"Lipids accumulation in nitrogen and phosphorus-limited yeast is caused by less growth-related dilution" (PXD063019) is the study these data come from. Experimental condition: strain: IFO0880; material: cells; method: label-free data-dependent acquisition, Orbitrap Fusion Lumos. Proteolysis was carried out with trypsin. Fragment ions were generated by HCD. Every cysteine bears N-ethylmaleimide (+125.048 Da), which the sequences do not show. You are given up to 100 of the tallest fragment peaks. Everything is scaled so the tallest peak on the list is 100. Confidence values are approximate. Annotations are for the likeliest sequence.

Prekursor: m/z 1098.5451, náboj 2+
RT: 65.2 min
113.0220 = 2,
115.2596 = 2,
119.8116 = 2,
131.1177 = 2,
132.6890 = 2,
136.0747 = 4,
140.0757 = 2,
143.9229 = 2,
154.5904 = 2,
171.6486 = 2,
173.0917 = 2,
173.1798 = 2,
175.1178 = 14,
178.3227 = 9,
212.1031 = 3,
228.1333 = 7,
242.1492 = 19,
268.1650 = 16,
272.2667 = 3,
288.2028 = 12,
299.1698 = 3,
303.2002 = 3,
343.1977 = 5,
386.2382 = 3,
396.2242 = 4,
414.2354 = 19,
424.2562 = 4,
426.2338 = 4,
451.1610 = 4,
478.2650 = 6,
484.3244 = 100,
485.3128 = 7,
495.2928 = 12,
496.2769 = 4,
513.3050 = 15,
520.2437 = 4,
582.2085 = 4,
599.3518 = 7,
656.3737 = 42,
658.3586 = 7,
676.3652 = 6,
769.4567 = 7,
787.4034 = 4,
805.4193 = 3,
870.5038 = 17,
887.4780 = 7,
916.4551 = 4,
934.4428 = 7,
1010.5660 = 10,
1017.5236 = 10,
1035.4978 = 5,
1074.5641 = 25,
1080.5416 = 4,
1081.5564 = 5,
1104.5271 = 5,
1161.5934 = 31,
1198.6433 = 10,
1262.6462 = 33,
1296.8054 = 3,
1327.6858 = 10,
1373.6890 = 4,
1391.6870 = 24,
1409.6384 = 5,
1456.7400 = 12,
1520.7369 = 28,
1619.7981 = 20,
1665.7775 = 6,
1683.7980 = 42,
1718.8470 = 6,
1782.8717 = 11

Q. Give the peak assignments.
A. y1 +R 175.1178 | y2 +L 288.2028 | y4 +PV 484.3244 | y5 +D 599.3518 | y6 +G 656.3737 | y7 +I 769.4567 | y8 +T 870.5038 | y10 +GM(+15.99) 1074.5641 | y11 +S 1161.5934 | y12 +T 1262.6462 | y13 +E 1391.6870 | y14 +E 1520.7369 | y15 +Y 1683.7980 | y16 +V 1782.8717 | b2 +AT 173.0917 | b4 +IQ 414.2354 | b5 +V 513.3050 | b6 +Y 676.3652 | b7 +E 805.4193 | b8 +E 934.4428 | b9 +T 1035.4978 | y10-CH4SO 1010.5660 | y12-CH4SO 1198.6433 | y13-CH4SO 1327.6858 | y13-H2O 1373.6890 | y15-CH4SO 1619.7981 | y15-H2O 1665.7775 | b3-H2O 268.1650 | b4-H2O 396.2242 | b5-H2O 495.2928 | b5-NH3 496.2769 | b6-H2O 658.3586 | b7-H2O 787.4034 | b8-H2O 916.4551 | b10-H2O 1104.5271 | b13-H2O 1409.6384 | a4 386.2382 | internal-QV 228.1333 | internal-IQ 242.1492 | internal-TIQ 343.1977 | internal-QVYE 520.2437 | immonium Y 136.0747

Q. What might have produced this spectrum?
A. ATIQVYEETSGM(+15.99)TIGDPVLR
Confidence: 0.99

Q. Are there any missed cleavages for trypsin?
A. Missed sites: 0.

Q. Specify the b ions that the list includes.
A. b2, b4, b5, b6, b7, b8 and b9.